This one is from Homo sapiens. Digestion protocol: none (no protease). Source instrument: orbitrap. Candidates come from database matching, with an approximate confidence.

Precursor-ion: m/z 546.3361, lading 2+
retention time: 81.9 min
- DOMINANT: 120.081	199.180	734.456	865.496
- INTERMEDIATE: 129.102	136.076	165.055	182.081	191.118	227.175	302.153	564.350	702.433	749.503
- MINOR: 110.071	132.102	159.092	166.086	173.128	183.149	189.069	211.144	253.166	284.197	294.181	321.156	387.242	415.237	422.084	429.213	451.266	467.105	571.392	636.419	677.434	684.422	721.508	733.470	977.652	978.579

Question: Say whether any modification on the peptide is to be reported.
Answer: No, there is none to report.

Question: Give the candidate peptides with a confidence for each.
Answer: LIMGLILRY (99%)

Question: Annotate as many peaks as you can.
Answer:
182.081  y1
451.266  y3
564.350  y4
677.434  y5
734.456  y6
865.496  y7
978.579  y8
227.175  b2
415.237  b4
321.156  y2-NH3
199.180  a2
387.242  a4
189.069  int MG
284.197  int GLI
302.153  int IMG
136.076  imm(Y)

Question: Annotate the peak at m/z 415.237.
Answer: m/z 415.237: b4, the first 4 residues (LIMG), charge 1+.